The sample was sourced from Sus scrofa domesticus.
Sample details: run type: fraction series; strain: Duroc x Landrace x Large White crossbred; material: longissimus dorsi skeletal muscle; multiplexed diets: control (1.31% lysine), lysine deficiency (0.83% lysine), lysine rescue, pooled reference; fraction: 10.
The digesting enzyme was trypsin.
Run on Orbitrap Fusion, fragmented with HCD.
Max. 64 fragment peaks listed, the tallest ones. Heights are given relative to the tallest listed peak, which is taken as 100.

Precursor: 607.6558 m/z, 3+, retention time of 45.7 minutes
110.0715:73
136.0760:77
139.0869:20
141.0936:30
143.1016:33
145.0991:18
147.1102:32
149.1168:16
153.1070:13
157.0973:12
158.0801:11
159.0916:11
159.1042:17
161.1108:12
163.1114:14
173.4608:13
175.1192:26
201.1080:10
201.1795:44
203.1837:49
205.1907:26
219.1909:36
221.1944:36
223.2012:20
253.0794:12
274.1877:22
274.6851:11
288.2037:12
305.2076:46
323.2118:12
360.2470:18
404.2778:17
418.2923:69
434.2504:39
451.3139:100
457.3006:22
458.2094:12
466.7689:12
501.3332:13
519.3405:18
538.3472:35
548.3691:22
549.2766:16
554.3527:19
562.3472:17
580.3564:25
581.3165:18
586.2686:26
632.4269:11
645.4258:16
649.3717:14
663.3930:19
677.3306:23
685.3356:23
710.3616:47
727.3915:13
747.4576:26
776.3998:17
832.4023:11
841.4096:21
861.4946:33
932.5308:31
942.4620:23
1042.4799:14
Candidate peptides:
  (itraq8)-EFEMSNLQSK(itraq8) 0.99
Modified residues: an iTRAQ 8-plex tag on the N-terminus and an iTRAQ 8-plex tag on K10
Error: -7.9 ppm
Cleavages seen: 7 of 9
What each peak is: 451.3139 = y1 | 538.3472 = y2 | 434.2504 = b1 | 581.3165 = b2 | 710.3616 = b3 | 841.4096 = b4 | 1042.4799 = b6 | 649.3717 = y3-NH3